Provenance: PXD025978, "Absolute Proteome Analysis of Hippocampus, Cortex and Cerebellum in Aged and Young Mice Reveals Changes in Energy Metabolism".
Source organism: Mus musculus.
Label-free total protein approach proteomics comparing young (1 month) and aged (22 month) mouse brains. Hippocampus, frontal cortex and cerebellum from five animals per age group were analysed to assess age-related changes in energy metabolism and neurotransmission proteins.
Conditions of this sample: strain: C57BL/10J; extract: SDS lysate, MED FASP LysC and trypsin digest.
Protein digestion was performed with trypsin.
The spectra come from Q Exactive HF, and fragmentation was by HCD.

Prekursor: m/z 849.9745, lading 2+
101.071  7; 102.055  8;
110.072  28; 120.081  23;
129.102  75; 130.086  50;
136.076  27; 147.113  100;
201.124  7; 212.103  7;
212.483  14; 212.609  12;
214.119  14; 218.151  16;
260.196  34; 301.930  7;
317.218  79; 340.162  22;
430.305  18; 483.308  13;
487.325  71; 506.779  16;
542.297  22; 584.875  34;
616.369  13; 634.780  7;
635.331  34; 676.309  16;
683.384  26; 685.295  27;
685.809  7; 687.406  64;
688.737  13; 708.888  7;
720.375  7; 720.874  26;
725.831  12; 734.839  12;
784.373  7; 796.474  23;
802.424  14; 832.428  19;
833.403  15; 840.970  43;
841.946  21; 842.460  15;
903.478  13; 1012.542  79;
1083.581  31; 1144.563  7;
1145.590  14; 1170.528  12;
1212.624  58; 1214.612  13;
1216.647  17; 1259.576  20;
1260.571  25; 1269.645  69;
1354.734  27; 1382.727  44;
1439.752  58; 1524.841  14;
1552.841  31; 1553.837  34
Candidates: {"AAALRAEITDAEGLGLK": "99%"}
Modifications: none
Formula: C73H127N21O25
Theoretical neutral mass: 1697.9312 Da
Intensity explained: 71%
Bond coverage: 13 of 16
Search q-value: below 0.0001
Assignments:
101.071  7 [unknown]; 102.055  8 [imm E];
110.072  28 [unknown]; 120.081  23 [unknown];
129.102  75 [y1-H2O+]; 130.086  50 [y1-NH3+];
136.076  27 [unknown]; 147.113  100 [y1+];
201.124  7 [unknown]; 212.103  7 [unknown];
212.483  14 [unknown]; 212.609  12 [unknown];
214.119  14 [b3+]; 218.151  16 [unknown];
260.196  34 [y2+]; 301.930  7 [unknown];
317.218  79 [y3+]; 340.162  22 [unknown];
430.305  18 [y4+]; 483.308  13 [b5+];
487.325  71 [y5+]; 506.779  16 [b10++];
542.297  22 [b11++]; 584.875  34 [unknown];
616.369  13 [y6+]; 634.780  7 [unknown];
635.331  34 [b13++]; 676.309  16 [unknown];
683.384  26 [b7+]; 685.295  27 [unknown];
685.809  7 [unknown]; 687.406  64 [y7+];
688.737  13 [unknown]; 708.888  7 [unknown];
720.375  7 [b15++]; 720.874  26 [unknown];
725.831  12 [unknown]; 734.839  12 [unknown];
784.373  7 [unknown]; 796.474  23 [b8+];
802.424  14 [y8+]; 832.428  19 [unknown];
833.403  15 [unknown]; 840.970  43 [p-H2O++];
841.946  21 [unknown]; 842.460  15 [unknown];
903.478  13 [y9+]; 1012.542  79 [b10+];
1083.581  31 [b11+]; 1144.563  7 [unknown];
1145.590  14 [y11+]; 1170.528  12 [unknown];
1212.624  58 [b12+]; 1214.612  13 [unknown];
1216.647  17 [y12+]; 1259.576  20 [unknown];
1260.571  25 [unknown]; 1269.645  69 [b13+];
1354.734  27 [y13-H2O+]; 1382.727  44 [b14+];
1439.752  58 [b15+]; 1524.841  14 [a16+];
1552.841  31 [b16+]; 1553.837  34 [b16+ iso1]